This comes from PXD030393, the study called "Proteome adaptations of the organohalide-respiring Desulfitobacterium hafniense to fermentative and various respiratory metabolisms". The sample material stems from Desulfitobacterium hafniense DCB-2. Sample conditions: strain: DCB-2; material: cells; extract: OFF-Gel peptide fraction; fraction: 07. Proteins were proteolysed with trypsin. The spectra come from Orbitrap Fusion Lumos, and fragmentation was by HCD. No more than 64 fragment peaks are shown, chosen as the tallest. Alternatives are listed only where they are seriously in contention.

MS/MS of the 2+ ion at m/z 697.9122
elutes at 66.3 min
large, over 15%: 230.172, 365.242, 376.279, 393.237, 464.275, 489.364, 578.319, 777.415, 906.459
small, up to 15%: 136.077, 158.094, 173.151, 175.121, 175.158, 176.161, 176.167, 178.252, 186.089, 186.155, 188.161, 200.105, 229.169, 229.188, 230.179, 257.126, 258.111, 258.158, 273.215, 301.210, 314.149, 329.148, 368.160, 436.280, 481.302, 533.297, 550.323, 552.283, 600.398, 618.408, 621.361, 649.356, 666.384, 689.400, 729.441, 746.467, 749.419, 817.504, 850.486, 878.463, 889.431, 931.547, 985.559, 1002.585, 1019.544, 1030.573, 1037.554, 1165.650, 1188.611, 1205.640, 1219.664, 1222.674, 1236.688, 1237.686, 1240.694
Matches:
1. [TMT6plex]-YANAQQ[Deamidated]LK[TMT6plex], very strong, 99%
Chemical formula: C57[13C]8H105N13[15N]2O18 | Calculated mass: 1393.7971 Da | Explained intensity: 74% | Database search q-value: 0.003 | Protein's organism: Desulfitobacterium hafniense
Annotated peaks: immonium Y = 136.077; int(AN-CO) = 158.094; int(AN) = 186.089; int(AQ) = 200.105; whole tag = 230.172; int(ANA) = 257.126; int(QQ[Deamidated]) = 258.111; int(NAQ) = 314.149; int(AQQ[Deamidated]) = 329.148; a1 = 365.242; y1 = 376.279; b1 = 393.237; a2 = 436.280; b2 = 464.275; y2 = 489.364; a3 = 550.323; b3 = 578.319; y3-H2O = 600.398; y3 = 618.408; a4 = 621.361; b4 = 649.356; parent-NH3^2 = 689.400; y4-NH3 = 729.441; y4 = 746.467; a5 = 749.419; b5 = 777.415; y5 = 817.504; a6 = 878.463; b6-NH3 = 889.431; b6 = 906.459; y6 = 931.547; y7-NH3 = 985.559; y7 = 1002.585; b7 = 1019.544